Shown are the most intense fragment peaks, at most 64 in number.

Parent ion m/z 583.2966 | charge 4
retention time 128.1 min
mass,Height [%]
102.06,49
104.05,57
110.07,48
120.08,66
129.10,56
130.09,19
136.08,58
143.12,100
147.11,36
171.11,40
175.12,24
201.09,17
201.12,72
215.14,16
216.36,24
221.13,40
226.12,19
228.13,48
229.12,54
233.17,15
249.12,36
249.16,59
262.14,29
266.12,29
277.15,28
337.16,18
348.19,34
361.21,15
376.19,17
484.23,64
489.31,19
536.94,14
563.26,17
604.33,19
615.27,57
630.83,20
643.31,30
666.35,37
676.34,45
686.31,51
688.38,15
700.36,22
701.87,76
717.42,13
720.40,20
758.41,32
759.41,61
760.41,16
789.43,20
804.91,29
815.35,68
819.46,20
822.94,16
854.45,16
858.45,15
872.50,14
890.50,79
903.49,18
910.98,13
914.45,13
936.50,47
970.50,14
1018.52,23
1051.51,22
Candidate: HQAFMAELAANKDWLDKVDK, probability 0.99
Molecular formula: C104H160N28O31S
Theoretical neutral mass: 2329.1525 Da
Error: +2.1 ppm
Explained intensity: 44%
Bonds covered: 17 of 19
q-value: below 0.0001
Protein: Spectrin beta chain, non-erythrocytic 2 (SPTBN2, O15020)
Protein's organism: Homo sapiens
Identified fragments: E immonium 102.06 | M immonium 104.05 | H immonium 110.07 | F immonium 120.08 | y1-H2O 129.10 | y1-NH3 130.09 | y1 147.11 | y2 262.14 | b2 266.12 | b3 337.16 | y3 361.21 | b4 484.23 | y4 489.31 | y5 604.33 | b5 615.27 | y10^2 630.83 | y11^2 666.35 | b6 686.31 | y12^2 701.87 | y6 717.42 | y13^2 758.41 | b7 815.35 | y14^2 822.94 | y15^2 858.45 | y7 903.49 | y8 1018.52
Looks chimeric with: VEFILEQMR [z=2] - y1 175.12 | b2 229.12 | b3 376.19 | y4 563.26 | y5 676.34 | y6 789.43 | y7 936.50

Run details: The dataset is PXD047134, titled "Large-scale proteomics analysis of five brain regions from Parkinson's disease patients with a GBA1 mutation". Sampled organism(s): Homo sapiens. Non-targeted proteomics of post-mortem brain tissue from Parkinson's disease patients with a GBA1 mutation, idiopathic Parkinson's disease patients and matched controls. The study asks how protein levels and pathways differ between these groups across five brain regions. Recorded for this sample: material: brain tissue; clinical group: idiopathic Parkinson's disease. Cleaved with trypsin. The instrument in this experiment was Q Exactive HF; ions were fragmented by HCD.